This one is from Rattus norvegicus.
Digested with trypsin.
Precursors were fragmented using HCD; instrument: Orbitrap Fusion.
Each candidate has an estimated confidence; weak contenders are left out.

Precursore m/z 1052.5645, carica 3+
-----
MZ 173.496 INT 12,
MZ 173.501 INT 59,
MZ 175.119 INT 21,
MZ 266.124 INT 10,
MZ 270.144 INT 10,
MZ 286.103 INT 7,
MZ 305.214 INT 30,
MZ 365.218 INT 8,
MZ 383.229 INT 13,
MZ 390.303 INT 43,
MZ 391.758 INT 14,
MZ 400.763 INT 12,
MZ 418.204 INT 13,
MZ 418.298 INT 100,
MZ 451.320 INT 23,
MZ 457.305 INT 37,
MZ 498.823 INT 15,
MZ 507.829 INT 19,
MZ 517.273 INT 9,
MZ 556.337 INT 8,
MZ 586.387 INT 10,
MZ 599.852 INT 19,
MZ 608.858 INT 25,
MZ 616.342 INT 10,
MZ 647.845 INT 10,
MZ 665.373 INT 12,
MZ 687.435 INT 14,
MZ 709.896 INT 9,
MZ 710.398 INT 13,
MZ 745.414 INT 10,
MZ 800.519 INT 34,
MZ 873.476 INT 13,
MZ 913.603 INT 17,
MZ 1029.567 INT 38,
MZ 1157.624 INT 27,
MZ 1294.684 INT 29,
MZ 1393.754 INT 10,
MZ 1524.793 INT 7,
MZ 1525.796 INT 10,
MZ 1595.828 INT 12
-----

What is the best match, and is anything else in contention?
- (+304.21)-IPATLITDSMAAAAMVHQGVSAVVVGADR (prob. 99%)

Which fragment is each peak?
m/z 175.119: y(1)
m/z 266.124: int. HQ
m/z 270.144: int. PAT
m/z 305.214: tag ion
m/z 383.229: int. PATL
m/z 390.303: a(1)
m/z 418.204: y(4)
m/z 418.298: b(1)
m/z 517.273: y(5)
m/z 586.387: b(3)
m/z 616.342: y(6)
m/z 647.845: y(13)++
m/z 687.435: b(4)
m/z 800.519: b(5)
m/z 873.476: y(9)
m/z 913.603: b(6)
m/z 1029.567: y(11)
m/z 1157.624: y(12)
m/z 1294.684: y(13)
m/z 1393.754: y(14)
m/z 1524.793: y(15)
m/z 1525.796: y(15) M+1
m/z 1595.828: y(16)

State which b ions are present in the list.
b1, b3, b4, b5 and b6.